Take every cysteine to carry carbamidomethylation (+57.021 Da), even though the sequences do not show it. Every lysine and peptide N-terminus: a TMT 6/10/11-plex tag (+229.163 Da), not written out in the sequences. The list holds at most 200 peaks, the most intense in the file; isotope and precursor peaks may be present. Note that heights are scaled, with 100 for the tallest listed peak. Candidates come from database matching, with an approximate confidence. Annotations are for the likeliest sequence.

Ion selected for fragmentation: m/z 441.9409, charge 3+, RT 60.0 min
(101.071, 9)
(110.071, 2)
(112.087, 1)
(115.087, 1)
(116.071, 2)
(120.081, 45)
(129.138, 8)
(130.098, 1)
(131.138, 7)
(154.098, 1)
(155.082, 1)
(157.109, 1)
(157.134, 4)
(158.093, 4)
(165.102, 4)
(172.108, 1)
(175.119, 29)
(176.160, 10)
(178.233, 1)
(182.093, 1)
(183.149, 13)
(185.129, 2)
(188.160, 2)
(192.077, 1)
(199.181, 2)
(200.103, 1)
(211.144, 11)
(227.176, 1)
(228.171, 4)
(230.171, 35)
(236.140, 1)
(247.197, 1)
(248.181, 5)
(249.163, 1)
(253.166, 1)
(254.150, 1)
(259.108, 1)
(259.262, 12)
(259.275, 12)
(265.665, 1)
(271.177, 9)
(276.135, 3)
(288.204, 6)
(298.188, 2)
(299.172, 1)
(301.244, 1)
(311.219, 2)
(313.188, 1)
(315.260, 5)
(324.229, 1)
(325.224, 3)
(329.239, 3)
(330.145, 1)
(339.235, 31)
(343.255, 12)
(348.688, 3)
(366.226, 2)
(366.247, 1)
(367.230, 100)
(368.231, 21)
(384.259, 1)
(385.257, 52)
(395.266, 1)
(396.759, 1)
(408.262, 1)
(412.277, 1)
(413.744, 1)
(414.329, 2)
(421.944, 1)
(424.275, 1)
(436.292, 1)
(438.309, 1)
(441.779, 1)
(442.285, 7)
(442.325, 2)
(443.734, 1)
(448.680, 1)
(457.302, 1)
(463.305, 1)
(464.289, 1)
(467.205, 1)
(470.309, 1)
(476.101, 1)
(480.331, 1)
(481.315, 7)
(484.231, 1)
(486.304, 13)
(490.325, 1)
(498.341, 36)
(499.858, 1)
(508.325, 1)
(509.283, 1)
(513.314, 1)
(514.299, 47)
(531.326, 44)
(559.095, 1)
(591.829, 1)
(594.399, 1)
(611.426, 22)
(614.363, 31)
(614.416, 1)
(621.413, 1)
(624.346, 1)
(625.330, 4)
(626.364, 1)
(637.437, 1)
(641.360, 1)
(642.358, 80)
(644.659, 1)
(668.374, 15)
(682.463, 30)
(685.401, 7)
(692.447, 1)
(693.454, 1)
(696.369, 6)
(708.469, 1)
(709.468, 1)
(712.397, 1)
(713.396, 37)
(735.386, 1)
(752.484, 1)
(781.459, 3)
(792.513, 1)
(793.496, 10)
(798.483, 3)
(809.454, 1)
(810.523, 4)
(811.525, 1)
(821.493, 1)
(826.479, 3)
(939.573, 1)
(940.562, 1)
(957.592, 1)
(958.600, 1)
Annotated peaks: y_1 (175.119), y_2 (288.204), y_3 (385.257), y_4 (498.341), y_5 (611.426), y_6 (682.463), y_7 (810.523), y_8 (957.592), b_1 (367.230), b_2 (514.299), b_3 (642.358), b_4 (713.396), b_5 (826.479), b_5^2+ (413.744), b_6 (939.573), y_1-18 (157.109), y_1-17 (158.093), y_2-17 (271.177), y_4-18 (480.331), y_4-17 (481.315), y_5-17 (594.399), y_7-17 (793.496), y_8-17 (940.562), b_3-18 (624.346), b_3-17 (625.330), b_4-17 (696.369), b_4-17^2+ (348.688), b_5-17 (809.454), a_1 (339.235), a_2 (486.304), a_3 (614.363), a_4 (685.401), a_5 (798.483), AI-28 internal (157.134), QA-28 internal (172.108), LP-28 internal (183.149), AI internal (185.129), IL-28 internal (199.181), QA internal (200.103), LP internal (211.144), IL internal (227.176), FQ internal (276.135), QAI internal (313.188), ILP internal (324.229), AILP internal (395.266), immonium Q (101.071), immonium H (110.071), immonium R-17 (112.087), immonium F (120.081), intact tag (230.171), reporter (129.138), reporter (131.138), b_1 isotope (368.231), y_7 isotope (811.525), y_8 isotope (958.600)
Plausible peptides:
* HFQAILPLR (0.99)
Mods: only the fixed ones | Chemical formula: C60[13C]4H103N16[15N]O13 | Calculated mass: 1322.8026 Da | Backbone bonds with an ion: 8 of 8 | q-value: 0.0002 | Source protein: DNA gyrase subunit B (gyrB, P05652) | Location: 443-451 | Species: Bacillus subtilis

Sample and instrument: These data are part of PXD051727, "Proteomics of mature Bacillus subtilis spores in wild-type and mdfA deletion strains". Derived from Bacillus subtilis PY79. Sample details: strain: PY79; material: mature spores; extract: high pH reversed-phase peptide fraction; fraction: 8. Proteins were proteolysed with trypsin. For these measurements the instrument was Orbitrap Fusion.